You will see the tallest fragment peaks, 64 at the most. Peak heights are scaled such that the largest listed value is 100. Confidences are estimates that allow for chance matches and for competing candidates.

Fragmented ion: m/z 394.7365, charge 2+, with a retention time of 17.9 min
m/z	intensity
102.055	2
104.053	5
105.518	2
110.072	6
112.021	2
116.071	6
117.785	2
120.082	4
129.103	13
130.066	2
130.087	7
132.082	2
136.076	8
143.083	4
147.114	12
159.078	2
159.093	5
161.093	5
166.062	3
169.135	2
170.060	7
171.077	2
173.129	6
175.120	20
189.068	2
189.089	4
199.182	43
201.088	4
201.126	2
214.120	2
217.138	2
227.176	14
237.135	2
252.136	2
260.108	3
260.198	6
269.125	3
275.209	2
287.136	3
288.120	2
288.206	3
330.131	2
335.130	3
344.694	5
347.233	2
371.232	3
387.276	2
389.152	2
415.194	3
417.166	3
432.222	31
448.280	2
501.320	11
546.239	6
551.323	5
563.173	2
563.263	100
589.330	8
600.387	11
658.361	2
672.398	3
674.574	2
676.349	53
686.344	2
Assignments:
a2: 161.093
b2-H2O: 171.077
y1: 175.120
b2: 189.089
y2: 288.206
y3: 387.276
y4: 501.320
y5: 600.387
Candidate peptides:
1. STVNVLR (90%)
Modified residues: none | Intensity explained: 12% | Organism: Saccharomyces cerevisiae | Order not fixed by the main ion series: S1-T2

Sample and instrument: Sample source (organism): Saccharomyces cerevisiae. Sample conditions: material: mitochondria; genotype: wild type; method: Orbitrap Exploris 480, DDA positive mode. Proteins were proteolysed with trypsin. Fragmentation = HCD.